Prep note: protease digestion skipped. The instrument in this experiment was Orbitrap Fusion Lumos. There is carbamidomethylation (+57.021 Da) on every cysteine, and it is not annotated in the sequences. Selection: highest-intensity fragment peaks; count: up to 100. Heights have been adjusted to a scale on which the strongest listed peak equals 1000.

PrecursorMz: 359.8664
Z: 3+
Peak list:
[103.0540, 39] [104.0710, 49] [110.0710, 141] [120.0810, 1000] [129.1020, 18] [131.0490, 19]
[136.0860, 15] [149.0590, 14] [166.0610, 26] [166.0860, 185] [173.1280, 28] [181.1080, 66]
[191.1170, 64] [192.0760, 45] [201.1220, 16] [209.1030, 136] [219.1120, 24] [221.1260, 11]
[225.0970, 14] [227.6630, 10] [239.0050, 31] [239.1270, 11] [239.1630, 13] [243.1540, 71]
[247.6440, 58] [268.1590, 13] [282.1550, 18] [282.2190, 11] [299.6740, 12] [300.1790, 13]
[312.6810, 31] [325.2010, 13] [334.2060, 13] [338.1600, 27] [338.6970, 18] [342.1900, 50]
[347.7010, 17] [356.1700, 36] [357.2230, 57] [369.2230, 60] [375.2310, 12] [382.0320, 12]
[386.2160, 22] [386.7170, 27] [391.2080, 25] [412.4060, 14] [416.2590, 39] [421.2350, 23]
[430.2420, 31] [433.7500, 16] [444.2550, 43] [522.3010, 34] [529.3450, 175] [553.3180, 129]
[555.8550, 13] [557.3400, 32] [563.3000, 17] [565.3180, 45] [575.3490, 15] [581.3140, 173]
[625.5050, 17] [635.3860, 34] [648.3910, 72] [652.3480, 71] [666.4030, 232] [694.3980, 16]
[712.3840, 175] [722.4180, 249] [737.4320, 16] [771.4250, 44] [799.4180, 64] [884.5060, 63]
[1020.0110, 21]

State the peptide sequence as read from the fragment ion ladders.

Charge 3+ and m/z 359.8664 put the neutral mass of the precursor at 1076.577 Da.

y series, read from the C-terminus, beginning at water plus a proton (19.018):
y1 166.0860: +147.0682 = F
y ion 522.3010: +356.2150 = residues not identified by this step
y ion 635.3860: +113.0850 = L/I
y ion 722.4180: +87.0320 = S
Gap from the last y ion to MH+: 355.17 = residues not identified by this step

b-ion series, N-terminus onward, starting at 1.007 (a proton):
b2 219.1120: +218.1047 = perhaps A + F (order unknown)
b3 356.1700: +137.0580 = H
b ion 712.3840: +356.2140 = residues not identified by this step
b ion 799.4180: +87.0340 = S
How far from the last b ion to MH+ minus water? 260.16 = perhaps F + L/I (order unknown)

From b 712.3840, y 522.3010 and the neutral mass: 156.09 = R
From b 799.4180, y 166.0860 and the neutral mass: 113.09 = L/I

From these steps alone: <218.1047>HSLRSLF. Each L may be isoleucine.

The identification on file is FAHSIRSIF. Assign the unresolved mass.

FA accounts for the 218.1047 gap (calc. 218.106).
The whole peptide comes to 1076.577 Da, against 1076.577 measured.

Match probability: 0.99
Ions assigned: 110.0710 = Imm-H, 120.0810 = Imm-F, 166.0860 = y1, 173.1280 = SI-CO internal, 181.1080 = AH-CO internal, 191.1170 = a2, 201.1220 = SI internal, 209.1030 = AH internal, 219.1120 = b2, 225.0970 = HS internal, 338.1600 = b3-H2O, 356.1700 = b3, 357.2230 = SIR internal, 391.2080 = b7-H2O²⁺, 421.2350 = y7-H2O²⁺, 430.2420 = y7²⁺, 444.2550 = SIRS internal, 522.3010 = y4, 635.3860 = y5, 712.3840 = b6, 722.4180 = y6, 771.4250 = a7, 799.4180 = b7